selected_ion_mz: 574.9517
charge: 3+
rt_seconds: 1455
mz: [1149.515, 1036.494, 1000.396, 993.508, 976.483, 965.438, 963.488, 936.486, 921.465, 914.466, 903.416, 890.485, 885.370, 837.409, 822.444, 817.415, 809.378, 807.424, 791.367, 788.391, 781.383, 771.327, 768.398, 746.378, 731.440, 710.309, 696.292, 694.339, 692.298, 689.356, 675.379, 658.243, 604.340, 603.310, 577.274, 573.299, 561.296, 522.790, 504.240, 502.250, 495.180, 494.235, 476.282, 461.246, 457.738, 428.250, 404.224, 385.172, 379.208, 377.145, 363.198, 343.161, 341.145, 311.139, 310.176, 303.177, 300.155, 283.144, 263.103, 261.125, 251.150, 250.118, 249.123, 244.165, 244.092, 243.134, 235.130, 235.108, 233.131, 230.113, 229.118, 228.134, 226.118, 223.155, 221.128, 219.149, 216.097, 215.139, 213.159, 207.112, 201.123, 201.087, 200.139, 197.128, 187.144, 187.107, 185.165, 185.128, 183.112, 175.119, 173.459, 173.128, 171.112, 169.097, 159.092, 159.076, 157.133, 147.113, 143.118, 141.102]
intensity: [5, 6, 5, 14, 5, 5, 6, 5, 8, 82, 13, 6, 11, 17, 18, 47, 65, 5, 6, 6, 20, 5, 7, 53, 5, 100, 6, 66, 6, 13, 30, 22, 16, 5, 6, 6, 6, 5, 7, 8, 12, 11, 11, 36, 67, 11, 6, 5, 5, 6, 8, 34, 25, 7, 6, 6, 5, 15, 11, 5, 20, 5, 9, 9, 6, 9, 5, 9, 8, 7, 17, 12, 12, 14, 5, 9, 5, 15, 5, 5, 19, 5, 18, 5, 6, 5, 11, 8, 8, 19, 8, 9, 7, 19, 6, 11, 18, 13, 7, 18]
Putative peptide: HIGADTDVPAGDIGTGAR
Assignment confidence: confident
Other possibilities: none
Mods: none | Molecular formula: C71H115N23O27 | Calculated monoisotopic mass: 1721.8333 Da | Mass error: -0.0 ppm | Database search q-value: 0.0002 | Measured neutral mass: 1721.833 Da | Stretches of unproven order: H1-I2, G3-A4, T6-D7, G16-A17
Fragment annotation:
m/z 175.119: y1
m/z 216.097: int. GTG
m/z 223.155: a2
m/z 226.118: int. PAG
m/z 230.113: int. TGA
m/z 244.092: int. GAD
m/z 251.150: b2
m/z 303.177: y3
m/z 341.145: int. PAGD
m/z 343.161: int. GDIG
m/z 379.208: b4
m/z 404.224: y4
m/z 457.738: y10++
m/z 461.246: y5
m/z 494.235: b5
m/z 577.274: b6-H2O
m/z 689.356: y7
m/z 692.298: b7-H2O
m/z 710.309: b7
m/z 746.378: y8
m/z 781.383: a8
m/z 791.367: b8-H2O
m/z 809.378: b8
m/z 817.415: y9
m/z 914.466: y10
m/z 1149.515: b12

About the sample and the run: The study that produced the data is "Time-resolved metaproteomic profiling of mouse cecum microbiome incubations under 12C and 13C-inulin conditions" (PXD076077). The proteins were cleaved with trypsin. How were the spectra acquired? On Orbitrap Fusion, using HCD.